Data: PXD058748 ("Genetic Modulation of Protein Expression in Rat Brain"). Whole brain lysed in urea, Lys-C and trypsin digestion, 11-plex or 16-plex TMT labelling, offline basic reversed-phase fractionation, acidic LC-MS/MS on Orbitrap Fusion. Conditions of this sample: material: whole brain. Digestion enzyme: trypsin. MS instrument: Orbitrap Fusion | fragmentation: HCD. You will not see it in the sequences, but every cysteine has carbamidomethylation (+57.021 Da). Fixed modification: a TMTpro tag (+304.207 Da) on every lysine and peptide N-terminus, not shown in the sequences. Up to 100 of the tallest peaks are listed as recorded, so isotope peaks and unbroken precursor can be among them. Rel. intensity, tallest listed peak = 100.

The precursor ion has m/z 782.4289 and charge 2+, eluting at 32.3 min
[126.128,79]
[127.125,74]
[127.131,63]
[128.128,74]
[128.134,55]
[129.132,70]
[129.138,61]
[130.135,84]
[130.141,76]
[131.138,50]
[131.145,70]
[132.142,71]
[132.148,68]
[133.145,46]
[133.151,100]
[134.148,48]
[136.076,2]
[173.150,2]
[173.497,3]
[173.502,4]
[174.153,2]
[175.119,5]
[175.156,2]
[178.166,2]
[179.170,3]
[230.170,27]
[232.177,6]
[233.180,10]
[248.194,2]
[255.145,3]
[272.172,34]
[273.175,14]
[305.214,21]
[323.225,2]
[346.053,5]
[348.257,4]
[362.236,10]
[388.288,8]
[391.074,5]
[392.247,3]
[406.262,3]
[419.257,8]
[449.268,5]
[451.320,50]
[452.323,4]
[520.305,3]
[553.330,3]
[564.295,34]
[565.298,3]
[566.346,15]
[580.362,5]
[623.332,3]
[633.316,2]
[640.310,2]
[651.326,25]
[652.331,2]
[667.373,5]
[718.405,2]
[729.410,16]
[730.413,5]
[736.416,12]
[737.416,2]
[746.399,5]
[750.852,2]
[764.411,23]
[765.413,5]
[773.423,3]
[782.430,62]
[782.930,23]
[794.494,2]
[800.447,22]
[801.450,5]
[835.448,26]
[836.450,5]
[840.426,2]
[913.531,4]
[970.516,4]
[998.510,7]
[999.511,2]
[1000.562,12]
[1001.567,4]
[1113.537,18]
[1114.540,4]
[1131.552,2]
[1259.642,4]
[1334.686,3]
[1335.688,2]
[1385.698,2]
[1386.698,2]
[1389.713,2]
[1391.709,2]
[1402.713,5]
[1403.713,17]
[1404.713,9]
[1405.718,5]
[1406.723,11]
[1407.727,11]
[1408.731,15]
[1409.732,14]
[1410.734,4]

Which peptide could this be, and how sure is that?
GSDSIAYDK - 0.99

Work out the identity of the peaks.
reporter at 126.13, reporter at 127.13, reporter at 127.13, reporter at 128.13, reporter at 128.13, reporter at 129.13, reporter at 129.14, reporter at 130.14, reporter at 130.14, reporter at 131.14, reporter at 131.15, reporter at 132.14, reporter at 132.15, reporter at 133.15, reporter at 133.15, reporter at 134.15, imm. Y at 136.08, intact tag at 305.21, b1+ at 362.24, b2+ at 449.27, y1+ at 451.32, y1+ 13C at 452.32, b3+ at 564.30, b3+ 13C at 565.30, y2+ at 566.35, a4+ at 623.33, b4-H2O+ at 633.32, b4+ at 651.33, b4+ 13C at 652.33, y3+ at 729.41, y3+ 13C at 730.41, a5+ at 736.42, a5+ 13C at 737.42, b5-H2O+ at 746.40, b5+ at 764.41, b5+ 13C at 765.41, prec-H2O++ at 773.42, prec++ at 782.43, prec++ 13C at 782.93, y4+ at 800.45, y4+ 13C at 801.45, b6+ at 835.45, b6+ 13C at 836.45, y5+ at 913.53, a7+ at 970.52, b7+ at 998.51, b7+ 13C at 999.51, y6+ at 1000.56, y6+ 13C at 1001.57, b8+ at 1113.54, b8+ 13C at 1114.54

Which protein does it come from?
Alpha-adducin (Add1, Q63028), residues 132 to 140.

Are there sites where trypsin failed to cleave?
There are none.

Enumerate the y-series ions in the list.
y1, y2, y3, y4, y5 and y6.

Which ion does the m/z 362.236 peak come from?
Identity of m/z 362.236: b1+ - the first residue (G), charge 1+.